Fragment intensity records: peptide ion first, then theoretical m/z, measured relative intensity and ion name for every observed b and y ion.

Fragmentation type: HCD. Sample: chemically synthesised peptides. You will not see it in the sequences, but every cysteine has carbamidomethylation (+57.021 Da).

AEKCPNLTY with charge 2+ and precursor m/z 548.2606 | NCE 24
(1024.4768 2%) y8;(914.4400 30%) b8;(895.4342 42%) y7;(813.3923 52%) b7;(767.3392 12%) y6;(700.3083 14%) b6;(607.3086 17%) y5;(586.2654 5%) b5;
(512.7421 3%) y8^2;(510.2558 2%) y4;(489.2126 22%) b4;(457.7237 100%) b8^2;(448.2207 1%) y7^2;(407.1998 29%) b7^2;(396.2129 5%) y3;(350.6578 7%) b6^2;
(329.1819 6%) b3;(283.1288 90%) y2;(201.0870 35%) b2;(182.0812 61%) y1

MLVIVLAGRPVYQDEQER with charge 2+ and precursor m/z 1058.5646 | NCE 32
(1942.0103 14%) b17;(1812.9677 4%) b16;(1684.9091 10%) b15;(1560.7765 2%) y13;(1555.8665 55%) b14;(1312.7810 3%) b12;(1163.5327 50%) y9;(1149.7177 4%) b11;
(967.4116 5%) y7;(953.5965 25%) b9;(936.5023 5%) y16^2;(886.9681 6%) y15^2;(830.4261 3%) y14^2;(780.8919 4%) y13^2;(740.4739 4%) b7;(724.3499 8%) y12^2;
(688.8313 4%) y11^2;(676.2897 5%) y5;(669.4368 7%) b6;(561.2627 100%) y4;(556.3527 20%) b5;(457.2843 33%) b4;(432.2201 23%) y3;(344.2002 57%) b3;
(304.1616 6%) y2;(245.1318 43%) b2;(175.1190 56%) y1

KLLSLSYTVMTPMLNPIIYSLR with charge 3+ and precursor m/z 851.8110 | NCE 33
(1465.7793 3%) b13;(1417.7872 5%) y12;(1316.7395 42%) y11;(1237.6860 15%) b11;(1219.6868 15%) y10;(1136.6384 13%) b10;(1088.6462 21%) y9;(1005.5979 26%) b9;
(975.5622 51%) y8;(906.5295 16%) b8;(861.5193 100%) y7;(805.4818 7%) b7;(764.4665 10%) y6;(709.3972 2%) y12^2;(667.8730 4%) b12^2;(658.8734 17%) y11^2;
(651.3824 27%) y5;(642.4185 6%) b6;(619.3467 4%) b11^2;(610.3470 4%) y10^2;(555.3865 7%) b5;(538.2984 22%) y4;(503.3026 1%) b9^2;(488.2847 2%) y8^2;
(453.7684 3%) b8^2;(431.2633 16%) y7^2;(375.2350 9%) y3;(355.2704 4%) b3;(288.2030 2%) y2;(242.1863 2%) b2;(175.1190 7%) y1

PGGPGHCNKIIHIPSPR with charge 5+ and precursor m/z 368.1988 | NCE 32
(777.3097 1%) b8;(706.3995 2%) y6;(634.8195 3%) b12^2;(569.3406 5%) y5;(509.7480 5%) b10^2;(503.2361 7%) b6;(456.2565 100%) y4;(453.2060 6%) b9^2;
(423.5487 7%) b12^3;(410.2454 1%) y7^2;(389.1585 2%) b8^2;(366.1772 11%) b5;(359.2037 33%) y3;(353.7034 1%) y6^2;(332.1370 2%) b7^2;(309.1557 1%) b4;
(272.1717 35%) y2;(252.1217 5%) b6^2;(228.6319 31%) y4^2;(212.1030 11%) b3;(175.1190 27%) y1;(155.0815 10%) b2

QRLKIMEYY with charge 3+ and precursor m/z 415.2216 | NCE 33
(899.5131 6%) b7;(770.4705 5%) b6;(639.4301 12%) b5;(531.7919 4%) b8^2;(526.3460 26%) b4;(450.2602 7%) b7^2;(398.2510 20%) b3;(385.7389 4%) b6^2;
(345.1445 5%) y2;(320.2187 4%) b5^2;(285.1670 14%) b2;(182.0812 100%) y1

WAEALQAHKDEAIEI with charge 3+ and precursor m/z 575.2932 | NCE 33
(1035.5370 8%) b9;(1025.5262 7%) y9;(817.4302 8%) y7;(733.8779 14%) y13^2;(675.8255 35%) b12^2;(640.3069 16%) b11^2;(571.2875 9%) b5;(518.2722 28%) b9^2;
(458.2034 12%) b4;(387.1663 22%) b3;(261.1445 23%) y2;(258.1237 62%) b2;(132.1019 100%) y1

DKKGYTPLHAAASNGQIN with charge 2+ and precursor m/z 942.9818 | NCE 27
(1639.8187 3%) b16;(1513.7394 5%) y15;(1511.7601 2%) b15;(1454.7386 3%) b14;(1340.6957 2%) b13;(1293.6545 4%) y13;(1253.6637 10%) b12;(1192.6069 15%) y12;
(1182.6266 9%) b11;(1111.5895 11%) b10;(1040.5524 13%) b9;(982.4701 9%) y10;(903.4935 8%) b8;(885.4683 17%) y17^2;(876.9550 100%) b17^2;(845.4112 5%) y9;
(821.4208 8%) y16^2;(820.4130 72%) b16^2;(774.3741 4%) y8;(756.3837 7%) b15^2;(727.8730 5%) b14^2;(703.3369 5%) y7;(693.3566 15%) b6;(632.2998 4%) y6;
(627.3355 1%) b12^2;(592.3090 8%) b5;(545.2678 1%) y5;(431.2249 2%) y4;(429.2456 2%) b4;(374.2034 1%) y3;(372.2242 6%) b3;(246.1448 8%) y2;
(244.1292 4%) b2;(133.0608 3%) y1

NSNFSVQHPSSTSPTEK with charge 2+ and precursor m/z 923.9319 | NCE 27
(1531.7388 7%) y14;(1384.6703 18%) y13;(1373.6080 12%) b13;(1297.6383 11%) y12;(1198.5698 19%) y11;(1070.5112 43%) y10;(933.4524 100%) y9;(914.4115 40%) b8;
(866.9105 11%) y16^2;(836.3996 9%) y8;(823.3945 15%) y15^2;(786.3578 6%) b15^2;(777.3526 8%) b7;(766.3730 18%) y14^2;(692.8388 8%) y13^2;(649.2940 9%) b6;
(561.2878 6%) y5;(550.2256 12%) b5;(474.2558 24%) y4;(463.1936 13%) b4;(316.1252 9%) b3;(202.0822 19%) b2;(147.1128 5%) y1

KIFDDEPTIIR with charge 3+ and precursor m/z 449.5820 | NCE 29
(958.4840 1%) y8;(946.4517 2%) b8;(748.3512 31%) b6;(728.4301 1%) y6;(619.3086 64%) b5;(599.3875 100%) y5;(504.2816 16%) b4;(502.3347 81%) y4;
(473.7295 1%) b8^2;(422.2322 1%) y7^2;(401.2871 56%) y3;(389.2547 11%) b3;(300.1974 82%) y5^2;(288.2030 41%) y2;(242.1863 8%) b2;(201.1472 2%) y3^2;
(175.1190 23%) y1

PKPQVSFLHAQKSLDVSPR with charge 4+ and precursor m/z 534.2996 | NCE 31
(1100.6058 3%) y10;(1029.5687 3%) y9;(906.4918 8%) y16^2;(901.5101 3%) y8;(842.4625 28%) y15^2;(792.9283 15%) y14^2;(784.4352 2%) b7;(773.4152 10%) y7;
(749.4122 4%) y13^2;(686.3832 6%) y6;(679.7128 3%) y18^3;(675.8781 15%) y12^2;(637.0145 100%) y17^3;(619.3360 20%) y11^2;(573.2991 16%) y5;(561.9774 1%) y15^3;
(550.8066 8%) y10^2;(528.9546 4%) y14^3;(515.2880 1%) y9^2;(458.2722 20%) y4;(451.2587 4%) y8^2;(450.9211 2%) y12^3;(413.2264 5%) y11^3;(359.2037 7%) y3;
(272.1717 4%) y2;(226.1550 37%) b2;(175.1190 5%) y1

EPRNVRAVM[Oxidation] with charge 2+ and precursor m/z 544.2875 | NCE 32
(705.3712 2%) y6;(591.3283 1%) y5;(497.2467 1%) b4;(492.2599 1%) y4;(479.7662 100%) y8^2;(461.7645 6%) b8^2;(431.2398 1%) y7^2;(412.2303 1%) b7^2;
(376.7117 1%) b6^2;(336.1588 1%) y3;(265.1216 1%) y2;(166.0532 8%) y1

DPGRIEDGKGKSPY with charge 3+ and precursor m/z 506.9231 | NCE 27
(851.4258 1%) y8;(840.3846 3%) b8;(783.3632 24%) b7;(736.3988 2%) y7;(702.3675 2%) y13^2;(679.3774 1%) y6;(669.3441 9%) b13^2;(668.3362 30%) b6;
(653.8411 12%) y12^2;(620.8177 13%) b12^2;(577.3016 6%) b11^2;(551.2824 17%) y5;(539.2936 1%) b5;(490.7378 1%) y9^2;(484.7434 2%) b9^2;(426.2165 12%) y8^2;
(426.2096 12%) b4;(392.1852 1%) b7^2;(368.7030 100%) y7^2;(366.1660 6%) y3;(340.1923 4%) y6^2;(334.6718 4%) b6^2;(279.1339 22%) y2;(213.6084 1%) b4^2;
(213.0870 2%) b2;(182.0812 3%) y1